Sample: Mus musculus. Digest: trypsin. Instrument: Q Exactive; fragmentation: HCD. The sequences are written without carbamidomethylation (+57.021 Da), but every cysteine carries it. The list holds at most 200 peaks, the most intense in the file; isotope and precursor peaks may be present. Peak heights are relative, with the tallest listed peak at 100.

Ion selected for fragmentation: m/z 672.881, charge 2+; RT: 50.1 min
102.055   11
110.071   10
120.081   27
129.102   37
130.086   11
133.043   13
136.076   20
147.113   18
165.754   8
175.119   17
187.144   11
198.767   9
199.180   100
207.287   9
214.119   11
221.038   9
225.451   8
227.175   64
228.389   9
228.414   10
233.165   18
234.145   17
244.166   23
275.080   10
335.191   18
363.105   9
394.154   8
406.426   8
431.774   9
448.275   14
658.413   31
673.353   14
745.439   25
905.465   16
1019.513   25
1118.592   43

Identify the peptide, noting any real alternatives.
LIVNCSPLLTSK
P(correct): 99%

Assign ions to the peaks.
[(199.180, "a2"), (227.175, "b2"), (1118.592, "y10"), (129.102, "y1-H2O"), (658.413, "y6"), (1019.513, "y9"), (745.439, "y7"), (147.113, "y1"), (335.191, "y3"), (234.145, "y2"), (905.465, "y8"), (448.275, "y4"), (133.043, "Imm-C(cam)"), (130.086, "y1-NH3"), (214.119, "internal-VN"), (275.080, "internal-NC")]

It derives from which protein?
Putative pre-mRNA-splicing factor ATP-dependent RNA helicase DHX32 (Dhx32, Q8BZS9), residues 213 to 224.

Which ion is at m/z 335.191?
m/z 335.191 is due to y3, that is, the last 3 residues (TSK), charge 1+.

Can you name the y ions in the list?
y1, y2, y3, y4, y6, y7, y8, y9 and y10.